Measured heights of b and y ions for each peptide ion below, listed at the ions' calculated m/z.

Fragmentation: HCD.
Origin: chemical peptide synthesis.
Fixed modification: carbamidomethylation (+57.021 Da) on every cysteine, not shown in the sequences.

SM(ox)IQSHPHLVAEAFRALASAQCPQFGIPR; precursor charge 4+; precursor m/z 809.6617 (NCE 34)
175.12=20 [y1]
235.07=51 [b2]
272.17=26 [y2]
348.16=8 [b3]
385.26=3 [y3]
407.73=31 [y7^2+]
442.28=28 [y4]
467.71=16 [b8^2+]
476.22=4 [b4]
487.75=5 [y8^2+]
524.26=10 [b9^2+]
573.79=5 [b10^2+]
574.29=4 [b15^3+]
587.30=3 [y10^2+]
589.35=40 [y5]
609.31=7 [b11^2+]
688.35=5 [b19^3+]
697.36=4 [y19^3+]
717.40=16 [y6]
814.46=100 [y7]
846.11=6 [y23^3+]
896.45=8 [b16^2+]
934.42=5 [b8]
945.49=7 [y17^2+]
963.50=8 [y26^3+]
974.49=18 [y8]
1010.02=8 [y18^2+]
1032.03=8 [b19^2+]
1045.53=28 [y19^2+]
1067.55=12 [b20^2+]
1095.07=25 [y20^2+]
1131.58=21 [b21^2+]
1151.61=16 [y21^2+]
1220.14=7 [y22^2+]
1260.62=5 [y11]
1268.67=20 [y23^2+]

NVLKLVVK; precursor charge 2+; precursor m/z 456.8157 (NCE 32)
147.11=33 [y1]
214.12=43 [b2]
246.18=17 [y2]
293.72=1 [y5^2+]
327.20=10 [b3]
334.23=1 [b6^2+]
345.25=13 [y3]
350.26=7 [y6^2+]
399.79=15 [y7^2+]
455.30=2 [b4]
458.33=21 [y4]
568.38=11 [b5]
586.43=31 [y5]
667.45=15 [b6]
699.51=100 [y6]
766.52=4 [b7]
798.58=5 [y7]

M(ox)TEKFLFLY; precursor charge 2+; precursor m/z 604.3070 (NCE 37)
182.08=100 [y1]
249.09=37 [b2]
295.17=32 [y2]
378.13=18 [b3]
383.69=1 [b6^2+]
442.23=3 [y3]
506.23=9 [b4]
653.30=21 [b5]
702.39=11 [y5]
766.38=23 [b6]
913.45=6 [b7]

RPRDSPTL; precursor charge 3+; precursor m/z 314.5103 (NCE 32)
132.10=21 [y1]
205.63=5 [b3^2+]
254.16=6 [b2]
263.15=100 [b4^2+]
306.66=48 [b5^2+]
355.19=3 [b6^2+]

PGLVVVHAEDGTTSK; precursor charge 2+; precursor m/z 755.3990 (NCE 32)
147.11=9 [y1]
155.08=40 [b2]
234.14=19 [y2]
268.17=100 [b3]
335.19=13 [y3]
367.23=93 [b4]
436.24=3 [y4]
451.76=1 [b9^2+]
466.30=61 [b5]
473.22=14 [y9^2+]
493.26=32 [y5]
509.27=2 [b10^2+]
522.75=8 [y10^2+]
537.78=1 [b11^2+]
565.37=21 [b6]
572.29=9 [y11^2+]
588.31=1 [b12^2+]
608.29=15 [y6]
621.82=15 [y12^2+]
638.83=1 [b13^2+]
678.36=7 [y13^2+]
702.43=17 [b7]
706.87=12 [y14^2+]
737.33=20 [y7]
773.47=8 [b8]
808.37=50 [y8]
902.51=4 [b9]
945.43=90 [y9]
1017.54=10 [b10]
1044.50=66 [y10]
1074.56=3 [b11]
1143.56=55 [y11]
1175.61=4 [b12]
1242.63=15 [y12]
1276.65=3 [b13]
1355.72=2 [y13]
1363.69=2 [b14]
1412.74=4 [y14]